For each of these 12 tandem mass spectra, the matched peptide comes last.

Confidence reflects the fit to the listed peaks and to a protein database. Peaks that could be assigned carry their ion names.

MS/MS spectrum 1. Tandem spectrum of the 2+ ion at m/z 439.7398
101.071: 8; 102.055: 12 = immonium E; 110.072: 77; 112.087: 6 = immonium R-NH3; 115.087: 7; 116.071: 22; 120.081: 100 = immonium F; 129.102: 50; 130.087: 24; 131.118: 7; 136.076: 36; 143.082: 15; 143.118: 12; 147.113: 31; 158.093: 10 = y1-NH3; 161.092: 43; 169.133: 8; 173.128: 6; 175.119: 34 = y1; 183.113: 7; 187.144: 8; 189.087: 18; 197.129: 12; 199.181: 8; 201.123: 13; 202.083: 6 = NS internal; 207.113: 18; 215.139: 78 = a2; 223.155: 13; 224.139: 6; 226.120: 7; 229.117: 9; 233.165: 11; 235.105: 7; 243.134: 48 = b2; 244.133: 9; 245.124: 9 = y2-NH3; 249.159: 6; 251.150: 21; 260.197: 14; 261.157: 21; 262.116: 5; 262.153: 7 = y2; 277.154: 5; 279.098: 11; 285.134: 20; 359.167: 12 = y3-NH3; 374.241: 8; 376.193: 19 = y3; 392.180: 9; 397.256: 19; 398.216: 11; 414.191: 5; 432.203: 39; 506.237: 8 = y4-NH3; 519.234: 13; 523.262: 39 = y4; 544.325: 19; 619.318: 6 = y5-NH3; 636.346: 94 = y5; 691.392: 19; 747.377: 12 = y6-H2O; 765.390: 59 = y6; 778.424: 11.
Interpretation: IELFNSR
Assignment confidence: high, 99%
Runners-up: -
Calculated mass: 877.4658 Da
Explained intensity: 43%
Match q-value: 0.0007
Organism: Drosophila melanogaster
Order taken from the database: none

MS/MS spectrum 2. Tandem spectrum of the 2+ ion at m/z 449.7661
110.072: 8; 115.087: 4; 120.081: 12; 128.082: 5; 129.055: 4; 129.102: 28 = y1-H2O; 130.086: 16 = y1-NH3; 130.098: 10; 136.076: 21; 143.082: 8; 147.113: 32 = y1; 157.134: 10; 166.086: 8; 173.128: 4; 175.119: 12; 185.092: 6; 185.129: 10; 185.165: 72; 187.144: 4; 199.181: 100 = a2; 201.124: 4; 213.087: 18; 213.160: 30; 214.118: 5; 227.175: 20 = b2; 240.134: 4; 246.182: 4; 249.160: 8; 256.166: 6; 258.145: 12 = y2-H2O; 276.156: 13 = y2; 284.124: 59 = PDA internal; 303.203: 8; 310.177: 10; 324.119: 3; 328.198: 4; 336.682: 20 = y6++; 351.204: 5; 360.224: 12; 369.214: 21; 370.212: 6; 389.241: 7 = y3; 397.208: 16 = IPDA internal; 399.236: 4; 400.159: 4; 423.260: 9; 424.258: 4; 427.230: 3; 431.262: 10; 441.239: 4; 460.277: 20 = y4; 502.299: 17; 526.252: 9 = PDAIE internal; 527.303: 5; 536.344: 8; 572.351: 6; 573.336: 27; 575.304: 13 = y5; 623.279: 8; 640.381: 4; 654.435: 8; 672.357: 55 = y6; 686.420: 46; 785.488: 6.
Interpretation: IIPDAIEK
Assignment confidence: high, 99%
Runners-up: -
Calculated mass: 897.5171 Da
Explained intensity: 45%
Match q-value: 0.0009
Organism: Drosophila melanogaster
Order taken from the database: none

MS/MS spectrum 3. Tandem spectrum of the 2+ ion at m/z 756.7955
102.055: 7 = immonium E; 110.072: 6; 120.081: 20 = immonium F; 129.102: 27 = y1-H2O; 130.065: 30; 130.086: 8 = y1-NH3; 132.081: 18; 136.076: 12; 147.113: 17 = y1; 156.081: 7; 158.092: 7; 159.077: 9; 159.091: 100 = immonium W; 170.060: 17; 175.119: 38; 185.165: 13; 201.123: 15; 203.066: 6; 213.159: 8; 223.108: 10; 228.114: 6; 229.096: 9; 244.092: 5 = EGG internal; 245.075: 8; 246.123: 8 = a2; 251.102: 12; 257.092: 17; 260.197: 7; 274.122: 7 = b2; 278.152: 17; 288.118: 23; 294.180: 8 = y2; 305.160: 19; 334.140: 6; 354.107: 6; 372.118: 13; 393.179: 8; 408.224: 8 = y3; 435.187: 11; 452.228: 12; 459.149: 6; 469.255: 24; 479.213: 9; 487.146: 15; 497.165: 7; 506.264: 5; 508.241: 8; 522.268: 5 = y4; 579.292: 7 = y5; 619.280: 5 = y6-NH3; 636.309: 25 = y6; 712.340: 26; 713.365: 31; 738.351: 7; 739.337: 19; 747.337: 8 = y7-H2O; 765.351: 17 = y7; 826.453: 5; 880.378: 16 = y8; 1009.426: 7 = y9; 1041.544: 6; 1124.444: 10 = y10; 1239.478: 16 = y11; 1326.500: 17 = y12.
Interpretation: WSDDEDEGGNNFK
Assignment confidence: high, 99%
Runners-up: -
Calculated mass: 1511.5801 Da
Explained intensity: 39%
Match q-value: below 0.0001
Organism: Drosophila melanogaster
Order taken from the database: none

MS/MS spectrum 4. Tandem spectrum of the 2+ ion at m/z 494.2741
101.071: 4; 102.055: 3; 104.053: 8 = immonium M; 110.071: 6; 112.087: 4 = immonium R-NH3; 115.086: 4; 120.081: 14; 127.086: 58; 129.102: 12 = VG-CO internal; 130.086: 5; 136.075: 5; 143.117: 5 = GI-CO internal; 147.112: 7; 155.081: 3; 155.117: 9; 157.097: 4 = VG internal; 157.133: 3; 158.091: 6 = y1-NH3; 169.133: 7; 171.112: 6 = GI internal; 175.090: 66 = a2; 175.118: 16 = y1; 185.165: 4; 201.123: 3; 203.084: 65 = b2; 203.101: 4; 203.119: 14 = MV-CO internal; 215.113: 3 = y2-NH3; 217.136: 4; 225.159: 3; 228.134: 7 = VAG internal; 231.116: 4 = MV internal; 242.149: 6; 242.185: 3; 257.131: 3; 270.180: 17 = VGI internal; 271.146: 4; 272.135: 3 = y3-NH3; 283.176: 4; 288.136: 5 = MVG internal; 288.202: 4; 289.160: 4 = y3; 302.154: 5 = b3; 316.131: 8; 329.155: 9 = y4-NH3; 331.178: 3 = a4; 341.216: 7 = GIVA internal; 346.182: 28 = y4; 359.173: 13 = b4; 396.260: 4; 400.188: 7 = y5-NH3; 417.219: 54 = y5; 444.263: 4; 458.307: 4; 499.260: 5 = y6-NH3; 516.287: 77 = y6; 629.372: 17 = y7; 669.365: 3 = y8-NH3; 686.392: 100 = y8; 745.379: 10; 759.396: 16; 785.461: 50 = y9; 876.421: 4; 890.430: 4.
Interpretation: AMVGIVAGGGR
Assignment confidence: high, 99%
Runners-up: -
Calculated mass: 986.5331 Da
Explained intensity: 74%
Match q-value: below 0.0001
Order taken from the database: A1-M2

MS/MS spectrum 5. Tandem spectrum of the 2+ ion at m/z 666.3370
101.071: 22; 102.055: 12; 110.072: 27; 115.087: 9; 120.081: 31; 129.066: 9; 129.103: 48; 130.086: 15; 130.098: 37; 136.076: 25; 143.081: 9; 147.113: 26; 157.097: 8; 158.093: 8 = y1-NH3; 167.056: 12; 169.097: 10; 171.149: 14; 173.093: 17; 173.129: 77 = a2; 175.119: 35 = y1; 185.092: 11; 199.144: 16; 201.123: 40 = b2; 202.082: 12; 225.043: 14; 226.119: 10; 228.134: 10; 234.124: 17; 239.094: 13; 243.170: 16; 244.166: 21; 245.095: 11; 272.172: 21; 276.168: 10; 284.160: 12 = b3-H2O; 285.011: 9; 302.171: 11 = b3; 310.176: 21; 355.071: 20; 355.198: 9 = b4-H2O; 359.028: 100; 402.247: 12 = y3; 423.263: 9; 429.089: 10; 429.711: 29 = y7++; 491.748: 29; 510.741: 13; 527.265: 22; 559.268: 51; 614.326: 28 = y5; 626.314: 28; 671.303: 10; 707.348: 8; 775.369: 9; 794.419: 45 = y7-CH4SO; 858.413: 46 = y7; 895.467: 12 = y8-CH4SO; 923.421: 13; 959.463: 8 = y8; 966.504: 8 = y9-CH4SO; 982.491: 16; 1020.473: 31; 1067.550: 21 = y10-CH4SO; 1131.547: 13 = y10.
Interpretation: TVTATPM[Oxidation]PDNLR
Assignment confidence: high, 99%
Runners-up: -
Calculated mass: 1330.6551 Da
Explained intensity: 31%
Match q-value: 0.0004
Order taken from the database: T1-V2, P6-M7, P8-D9, N10-L11

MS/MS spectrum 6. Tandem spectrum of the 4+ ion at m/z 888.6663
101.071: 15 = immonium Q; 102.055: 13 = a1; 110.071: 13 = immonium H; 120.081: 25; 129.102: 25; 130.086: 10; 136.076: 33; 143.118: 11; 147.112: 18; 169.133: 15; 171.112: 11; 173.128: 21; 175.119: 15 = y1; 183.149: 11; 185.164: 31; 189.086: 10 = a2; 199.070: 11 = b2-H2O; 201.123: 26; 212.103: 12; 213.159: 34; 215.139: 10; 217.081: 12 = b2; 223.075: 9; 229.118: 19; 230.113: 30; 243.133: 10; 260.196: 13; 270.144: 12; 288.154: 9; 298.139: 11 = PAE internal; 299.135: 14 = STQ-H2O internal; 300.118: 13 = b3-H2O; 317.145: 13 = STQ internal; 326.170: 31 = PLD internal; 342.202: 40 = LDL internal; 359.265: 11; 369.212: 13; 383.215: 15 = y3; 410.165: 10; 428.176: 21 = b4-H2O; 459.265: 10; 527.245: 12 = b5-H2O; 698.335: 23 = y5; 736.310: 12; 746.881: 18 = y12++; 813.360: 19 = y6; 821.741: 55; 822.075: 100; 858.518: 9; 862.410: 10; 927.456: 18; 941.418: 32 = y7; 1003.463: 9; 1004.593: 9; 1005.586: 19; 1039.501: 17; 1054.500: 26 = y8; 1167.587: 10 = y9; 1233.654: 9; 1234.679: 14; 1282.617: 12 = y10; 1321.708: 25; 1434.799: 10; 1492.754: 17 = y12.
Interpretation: ESTQVAVDDSEEGKPAESEAPLDLLQDWEHAR
Assignment confidence: fairly high, 90%
Runners-up: -
Calculated mass: 3550.6336 Da
Explained intensity: 35%
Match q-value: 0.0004
Organism: Drosophila melanogaster
Order taken from the database: E1-S2, T3-A20, P21-L22, W28-E29, H30-A31

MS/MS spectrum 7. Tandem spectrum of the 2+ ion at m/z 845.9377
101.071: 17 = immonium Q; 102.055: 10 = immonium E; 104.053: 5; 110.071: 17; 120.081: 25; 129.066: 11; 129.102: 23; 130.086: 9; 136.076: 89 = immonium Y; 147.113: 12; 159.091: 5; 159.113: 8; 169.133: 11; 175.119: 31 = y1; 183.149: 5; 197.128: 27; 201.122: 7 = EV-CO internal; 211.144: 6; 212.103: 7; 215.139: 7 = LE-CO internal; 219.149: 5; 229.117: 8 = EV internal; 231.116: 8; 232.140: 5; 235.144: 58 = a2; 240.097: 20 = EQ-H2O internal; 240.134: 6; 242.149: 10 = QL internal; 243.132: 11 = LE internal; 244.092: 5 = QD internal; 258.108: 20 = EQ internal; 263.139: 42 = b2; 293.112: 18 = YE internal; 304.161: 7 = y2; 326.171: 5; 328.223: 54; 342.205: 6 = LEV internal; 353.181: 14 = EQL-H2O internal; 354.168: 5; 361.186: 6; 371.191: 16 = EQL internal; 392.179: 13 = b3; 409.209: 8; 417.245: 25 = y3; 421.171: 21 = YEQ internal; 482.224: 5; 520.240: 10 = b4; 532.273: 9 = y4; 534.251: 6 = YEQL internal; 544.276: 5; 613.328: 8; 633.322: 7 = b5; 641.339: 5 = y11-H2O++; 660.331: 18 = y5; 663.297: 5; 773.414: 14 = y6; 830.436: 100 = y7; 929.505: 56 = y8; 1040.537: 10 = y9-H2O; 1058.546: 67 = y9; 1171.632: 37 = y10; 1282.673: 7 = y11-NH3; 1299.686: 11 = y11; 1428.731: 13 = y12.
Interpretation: VYEQLEVGIQDLER
Assignment confidence: high, 99%
Runners-up: -
Calculated mass: 1689.8574 Da
Explained intensity: 74%
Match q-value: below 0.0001
Organism: Drosophila melanogaster
Order taken from the database: V1-Y2

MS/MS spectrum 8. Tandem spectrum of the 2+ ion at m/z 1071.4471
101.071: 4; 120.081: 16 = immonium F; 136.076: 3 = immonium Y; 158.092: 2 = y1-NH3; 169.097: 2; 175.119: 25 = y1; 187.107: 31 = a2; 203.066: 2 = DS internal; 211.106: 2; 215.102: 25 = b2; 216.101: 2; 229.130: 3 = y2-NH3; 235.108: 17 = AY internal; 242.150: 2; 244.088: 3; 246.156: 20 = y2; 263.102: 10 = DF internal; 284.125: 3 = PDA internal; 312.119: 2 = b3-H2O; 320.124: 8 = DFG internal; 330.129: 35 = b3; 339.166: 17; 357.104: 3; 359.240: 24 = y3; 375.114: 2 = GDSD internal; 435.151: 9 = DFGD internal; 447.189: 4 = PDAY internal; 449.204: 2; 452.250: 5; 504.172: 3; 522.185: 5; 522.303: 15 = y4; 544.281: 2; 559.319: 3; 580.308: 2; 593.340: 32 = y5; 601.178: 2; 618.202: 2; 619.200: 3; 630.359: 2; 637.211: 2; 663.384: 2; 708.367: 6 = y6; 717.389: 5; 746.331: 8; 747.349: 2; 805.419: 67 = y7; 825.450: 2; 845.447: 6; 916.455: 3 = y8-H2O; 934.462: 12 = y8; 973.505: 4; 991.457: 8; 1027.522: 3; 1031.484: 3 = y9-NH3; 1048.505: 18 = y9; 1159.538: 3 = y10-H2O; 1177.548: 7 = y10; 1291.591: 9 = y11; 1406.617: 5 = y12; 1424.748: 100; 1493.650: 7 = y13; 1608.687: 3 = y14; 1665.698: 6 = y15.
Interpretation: DVDFGDSDNENEPDAYLAR
Assignment confidence: high, 99%
Runners-up: -
Calculated mass: 2140.8821 Da
Explained intensity: 67%
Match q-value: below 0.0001
Organism: Drosophila melanogaster
Order taken from the database: D1-V2

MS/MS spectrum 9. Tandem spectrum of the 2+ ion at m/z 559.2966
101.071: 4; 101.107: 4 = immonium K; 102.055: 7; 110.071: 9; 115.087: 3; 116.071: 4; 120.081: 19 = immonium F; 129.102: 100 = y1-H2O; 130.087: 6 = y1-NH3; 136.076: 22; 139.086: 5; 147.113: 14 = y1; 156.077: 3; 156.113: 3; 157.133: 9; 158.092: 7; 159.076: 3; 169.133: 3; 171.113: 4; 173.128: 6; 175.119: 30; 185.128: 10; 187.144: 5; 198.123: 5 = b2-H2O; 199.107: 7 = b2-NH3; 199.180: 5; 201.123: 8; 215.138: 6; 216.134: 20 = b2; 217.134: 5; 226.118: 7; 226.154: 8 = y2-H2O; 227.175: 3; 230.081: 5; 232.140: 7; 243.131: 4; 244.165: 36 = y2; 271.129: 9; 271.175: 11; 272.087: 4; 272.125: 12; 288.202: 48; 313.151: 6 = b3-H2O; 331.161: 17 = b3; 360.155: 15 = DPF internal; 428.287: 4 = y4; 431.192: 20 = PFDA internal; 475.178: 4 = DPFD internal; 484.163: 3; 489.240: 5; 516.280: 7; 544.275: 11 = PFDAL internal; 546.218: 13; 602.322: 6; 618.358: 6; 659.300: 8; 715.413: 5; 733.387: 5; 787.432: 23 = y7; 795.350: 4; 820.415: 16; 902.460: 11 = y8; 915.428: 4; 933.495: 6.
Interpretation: SKDPFDALPK
Assignment confidence: high, 99%
Runners-up: -
Calculated mass: 1116.5815 Da
Explained intensity: 48%
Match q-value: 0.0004
Organism: Drosophila melanogaster
Order taken from the database: S1-K2, P4-D6, A7-L8

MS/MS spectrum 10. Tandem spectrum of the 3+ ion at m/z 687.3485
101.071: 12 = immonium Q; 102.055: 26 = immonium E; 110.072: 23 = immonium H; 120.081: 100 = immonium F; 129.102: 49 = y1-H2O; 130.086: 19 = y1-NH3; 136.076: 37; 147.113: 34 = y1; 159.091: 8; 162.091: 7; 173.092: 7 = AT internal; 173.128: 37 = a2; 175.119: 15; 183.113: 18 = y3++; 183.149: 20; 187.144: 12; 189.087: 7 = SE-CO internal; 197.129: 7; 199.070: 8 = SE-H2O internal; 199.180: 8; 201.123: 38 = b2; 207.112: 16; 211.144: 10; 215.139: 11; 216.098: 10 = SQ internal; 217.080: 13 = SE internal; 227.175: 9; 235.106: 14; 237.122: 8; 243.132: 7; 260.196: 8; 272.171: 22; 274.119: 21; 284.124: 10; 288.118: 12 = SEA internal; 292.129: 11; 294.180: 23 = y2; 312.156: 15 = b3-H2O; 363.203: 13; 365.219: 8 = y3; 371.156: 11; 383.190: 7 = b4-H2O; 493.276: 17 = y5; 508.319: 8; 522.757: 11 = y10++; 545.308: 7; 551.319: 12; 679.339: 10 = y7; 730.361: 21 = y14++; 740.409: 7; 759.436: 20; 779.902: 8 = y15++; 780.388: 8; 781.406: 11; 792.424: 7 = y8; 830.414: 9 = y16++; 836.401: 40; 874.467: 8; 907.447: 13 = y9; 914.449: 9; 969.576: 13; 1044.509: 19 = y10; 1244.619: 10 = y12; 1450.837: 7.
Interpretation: LSEATVSQSIHDIADGAAFK
Assignment confidence: high, 99%
Runners-up: -
Calculated mass: 2059.0222 Da
Explained intensity: 57%
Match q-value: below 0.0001
Organism: Drosophila melanogaster
Order taken from the database: L1-S2, E3-A4, S7-Q8, S9-I10, A14-D15, G16-A17

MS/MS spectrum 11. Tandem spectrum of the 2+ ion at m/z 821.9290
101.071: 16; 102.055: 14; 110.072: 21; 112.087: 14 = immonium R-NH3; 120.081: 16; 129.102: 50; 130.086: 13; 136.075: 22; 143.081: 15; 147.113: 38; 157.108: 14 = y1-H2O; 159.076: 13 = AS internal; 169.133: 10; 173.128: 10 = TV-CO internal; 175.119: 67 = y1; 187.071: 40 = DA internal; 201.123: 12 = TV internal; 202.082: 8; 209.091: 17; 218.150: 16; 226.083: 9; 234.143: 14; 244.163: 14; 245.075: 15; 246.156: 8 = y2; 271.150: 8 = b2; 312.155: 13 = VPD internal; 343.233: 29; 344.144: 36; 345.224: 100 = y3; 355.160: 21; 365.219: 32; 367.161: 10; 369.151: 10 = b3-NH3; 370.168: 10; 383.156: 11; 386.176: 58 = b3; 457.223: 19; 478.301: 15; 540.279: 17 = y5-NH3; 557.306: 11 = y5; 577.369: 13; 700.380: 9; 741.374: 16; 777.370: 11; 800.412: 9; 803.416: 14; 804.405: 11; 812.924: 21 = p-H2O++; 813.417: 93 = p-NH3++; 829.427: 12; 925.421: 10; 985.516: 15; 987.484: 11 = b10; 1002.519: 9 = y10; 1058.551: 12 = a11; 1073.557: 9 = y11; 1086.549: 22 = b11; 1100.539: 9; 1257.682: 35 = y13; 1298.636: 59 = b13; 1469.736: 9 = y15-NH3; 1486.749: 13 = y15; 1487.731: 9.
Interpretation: RNDALASASTVPDVAR
Assignment confidence: high, 99%
Runners-up: -
Calculated mass: 1641.8434 Da
Explained intensity: 52%
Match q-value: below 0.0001
Organism: Drosophila melanogaster
Order taken from the database: A4-L5, S7-T10, P12-D13

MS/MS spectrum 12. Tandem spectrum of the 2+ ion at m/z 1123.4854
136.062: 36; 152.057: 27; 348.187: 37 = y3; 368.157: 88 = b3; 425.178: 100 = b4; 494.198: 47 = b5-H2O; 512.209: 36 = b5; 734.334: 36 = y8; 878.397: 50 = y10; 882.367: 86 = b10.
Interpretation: [Gln->pyro-Glu]-QQQGSAGGNAAGSAAEGSGSGNASNK
Assignment confidence: fairly high, 90%
Runners-up: -
Calculated mass: 2244.9592 Da
Explained intensity: 88%
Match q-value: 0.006
Organism: Drosophila melanogaster
Order taken from the database: Q1-Q3, A6-A10, A11-E16, G17-S18, G19-A23, S24-K26

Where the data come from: Sample organism: Drosophila melanogaster. Proteins were proteolysed with trypsin. Data were collected with HCD fragmentation on Q Exactive.